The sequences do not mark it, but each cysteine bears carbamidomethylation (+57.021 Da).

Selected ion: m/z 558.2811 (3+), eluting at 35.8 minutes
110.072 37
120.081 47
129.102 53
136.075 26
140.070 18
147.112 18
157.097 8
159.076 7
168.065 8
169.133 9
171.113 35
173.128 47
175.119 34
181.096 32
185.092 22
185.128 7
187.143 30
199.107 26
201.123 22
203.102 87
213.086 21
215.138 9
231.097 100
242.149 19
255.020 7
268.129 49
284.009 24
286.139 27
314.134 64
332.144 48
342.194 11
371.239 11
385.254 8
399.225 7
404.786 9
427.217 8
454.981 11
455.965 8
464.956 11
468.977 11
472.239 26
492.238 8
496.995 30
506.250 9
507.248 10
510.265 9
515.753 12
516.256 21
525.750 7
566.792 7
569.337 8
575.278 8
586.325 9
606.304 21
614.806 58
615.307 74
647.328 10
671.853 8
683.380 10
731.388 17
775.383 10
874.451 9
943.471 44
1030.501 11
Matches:
- TQ[+0.9840]TLPTSPAGAHGPHSL, probability 0.99
Molecular formula: C72H113N21O25
Calculated mass: 1671.8216 Da
Precursor mass error: -0.1 ppm
Explained intensity: 49%
Bonds covered: 8 of 16
From protein: von Willebrand factor C and EGF domain-containing protein (VWCE, Q96DN2)
Position in protein: 810-826
Labelled peaks: {"110.072": "immonium H", "201.123": "y2-H2O", "203.102": "a2", "213.086": "b2-H2O", "231.097": "b2", "268.129": "int. PTS-H2O", "286.139": "int. PTS", "314.134": "b3-H2O", "332.144": "b3", "399.225": "int. LPTS", "427.217": "b4-H2O", "472.239": "y10++", "510.265": "y5", "515.753": "y11++", "614.806": "y13++", "615.307": "y13++ isotope", "647.328": "y6", "775.383": "y8", "943.471": "y10", "1030.501": "y11"}

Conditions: The sample was prepared from Homo sapiens. For these spectra the fragmentation method was HCD.